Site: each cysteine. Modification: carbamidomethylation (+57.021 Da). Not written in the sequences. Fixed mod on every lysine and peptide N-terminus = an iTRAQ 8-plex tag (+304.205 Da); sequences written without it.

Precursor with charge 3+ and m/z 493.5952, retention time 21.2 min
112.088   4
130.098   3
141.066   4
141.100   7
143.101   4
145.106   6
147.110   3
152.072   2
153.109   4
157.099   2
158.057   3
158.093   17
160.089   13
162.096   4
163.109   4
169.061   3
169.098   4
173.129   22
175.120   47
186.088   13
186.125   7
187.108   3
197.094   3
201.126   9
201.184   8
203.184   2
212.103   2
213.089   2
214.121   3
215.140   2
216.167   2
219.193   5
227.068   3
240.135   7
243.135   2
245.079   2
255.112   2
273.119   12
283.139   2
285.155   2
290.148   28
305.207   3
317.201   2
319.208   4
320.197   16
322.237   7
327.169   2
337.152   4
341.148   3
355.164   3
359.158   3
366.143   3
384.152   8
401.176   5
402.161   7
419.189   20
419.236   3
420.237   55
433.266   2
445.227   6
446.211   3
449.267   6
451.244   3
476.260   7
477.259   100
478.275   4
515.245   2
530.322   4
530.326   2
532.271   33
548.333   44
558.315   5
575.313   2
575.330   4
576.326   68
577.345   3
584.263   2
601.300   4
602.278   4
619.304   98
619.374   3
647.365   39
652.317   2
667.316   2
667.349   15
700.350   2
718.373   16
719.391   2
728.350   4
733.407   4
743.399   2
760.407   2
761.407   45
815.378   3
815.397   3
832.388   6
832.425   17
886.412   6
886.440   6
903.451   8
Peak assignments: 175.12 [y1+] | 290.15 [y2+] | 419.19 [y3+] | 532.27 [y4+] | 619.30 [y5+] | 718.37 [y6+] | 832.43 [y7+] | 903.45 [y8+] | 420.24 [b1+] | 477.26 [b2+] | 576.33 [b3+] | 647.37 [b4+] | 761.41 [b5+] | 158.09 [y1-NH3+] | 273.12 [y2-NH3+] | 401.18 [y3-H2O+] | 402.16 [y3-NH3+] | 515.25 [y4-NH3+] | 601.30 [y5-H2O+] | 602.28 [y5-NH3+] | 815.40 [y7-NH3+] | 558.32 [b3-H2O+] | 743.40 [b5-H2O+] | 449.27 [a2+] | 548.33 [a3+] | 619.37 [a4+] | 157.10 [internal GV] | 169.10 [internal VS-H2O] | 186.09 [internal AN] | 187.11 [internal VS] | 215.14 [internal IE-CO] | 243.14 [internal IE] | 285.16 [internal VAN] | 112.09 [immonium R-NH3]
Leading candidate: DGVANVSIEDR (99%)
Mods: only the fixed ones; Formula: C54[13C]7H103N18[15N]O23; Theoretical neutral mass: 1477.7679 Da; Precursor mass error: -2.8 ppm; Matched intensity: 71%; Backbone bonds with an ion: 10 of 10; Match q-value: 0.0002; Order not shown by the fragments: none

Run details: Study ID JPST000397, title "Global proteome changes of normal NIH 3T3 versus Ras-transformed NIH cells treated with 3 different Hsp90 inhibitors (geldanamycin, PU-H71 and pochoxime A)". The sample was sourced from Mus musculus. Recorded for this sample: material: cultured fibroblast cells; time: 24 h treatment; medium: DMEM with 10% fetal bovine serum; mixed in run: normal NIH-3T3 and Ras-transformed NIH-3T3 cells treated with vehicle (DMSO), geldanamycin, PU-H71 or pochoxime A. The protein sample was treated with trypsin for digestion. The instrument used was TripleTOF 5600.